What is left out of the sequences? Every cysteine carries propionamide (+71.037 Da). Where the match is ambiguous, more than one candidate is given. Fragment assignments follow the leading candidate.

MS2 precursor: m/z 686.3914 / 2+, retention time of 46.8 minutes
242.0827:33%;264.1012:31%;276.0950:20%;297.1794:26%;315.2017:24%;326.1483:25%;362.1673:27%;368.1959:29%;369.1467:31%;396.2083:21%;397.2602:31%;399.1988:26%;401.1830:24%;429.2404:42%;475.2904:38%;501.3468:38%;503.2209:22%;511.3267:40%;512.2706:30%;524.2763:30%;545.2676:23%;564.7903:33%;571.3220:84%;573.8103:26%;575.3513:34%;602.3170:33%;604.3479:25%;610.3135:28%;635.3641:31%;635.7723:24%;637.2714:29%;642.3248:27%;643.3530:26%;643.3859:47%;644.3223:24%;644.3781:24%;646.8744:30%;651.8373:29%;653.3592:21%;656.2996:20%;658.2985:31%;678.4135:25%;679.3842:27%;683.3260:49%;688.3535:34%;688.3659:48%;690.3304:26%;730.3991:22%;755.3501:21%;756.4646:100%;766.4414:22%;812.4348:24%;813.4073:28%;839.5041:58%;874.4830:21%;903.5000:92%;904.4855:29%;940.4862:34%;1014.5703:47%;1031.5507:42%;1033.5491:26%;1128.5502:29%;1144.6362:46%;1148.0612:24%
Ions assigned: y3 at 315.20, y4 at 429.24, y6 at 643.39, y7 at 756.46, y8 at 903.50, y9 at 1031.55, y8-CH4SO at 839.50, y10-NH3 at 1128.55, y10-NH3++ at 564.79, b7-CH4SO at 766.44, b7-H2O at 812.43, b7-NH3 at 813.41
Peptide call: LINQM[Oxidation]LTINPAK, 98%
Mods: oxidation on M5 | Chemical formula: C60H106N16O18S | Precursor error: +6.6 ppm | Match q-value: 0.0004 | Cleavage: one end was not made by the enzyme

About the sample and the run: The sample comes from Homo sapiens. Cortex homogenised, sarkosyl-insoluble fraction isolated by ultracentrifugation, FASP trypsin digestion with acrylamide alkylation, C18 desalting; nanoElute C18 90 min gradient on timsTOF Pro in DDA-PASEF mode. Digest: trypsin. Instrument used: timsTOF Pro.